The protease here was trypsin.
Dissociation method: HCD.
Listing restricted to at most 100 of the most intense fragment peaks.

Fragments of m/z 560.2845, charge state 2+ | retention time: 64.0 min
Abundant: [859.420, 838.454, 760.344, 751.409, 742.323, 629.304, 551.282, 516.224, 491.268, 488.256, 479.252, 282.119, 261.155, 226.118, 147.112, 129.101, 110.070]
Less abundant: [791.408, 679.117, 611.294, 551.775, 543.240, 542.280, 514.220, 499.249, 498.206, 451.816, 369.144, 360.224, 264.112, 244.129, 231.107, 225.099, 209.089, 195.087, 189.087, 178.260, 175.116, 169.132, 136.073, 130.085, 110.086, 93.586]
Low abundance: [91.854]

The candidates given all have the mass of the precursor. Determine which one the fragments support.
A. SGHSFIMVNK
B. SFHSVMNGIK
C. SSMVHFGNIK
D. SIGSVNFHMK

A.

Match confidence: 99%
Labelled peaks: {"110.070": "imm(H)", "129.101": "y1-H2O", "130.085": "y1-NH3", "147.112": "y1", "195.087": "int GH", "225.099": "int HS", "244.129": "y2-NH3", "261.155": "y2", "264.112": "b3-H2O", "282.119": "b3", "360.224": "y3", "479.252": "y8-H2O²⁺", "488.256": "y8²⁺", "491.268": "y4", "498.206": "b5-H2O", "516.224": "b5", "551.282": "precursor-H2O²⁺", "551.775": "precursor-NH3²⁺", "611.294": "b6-H2O", "629.304": "b6", "742.323": "b7-H2O", "751.409": "y6", "760.344": "b7", "838.454": "y7", "859.420": "b8"}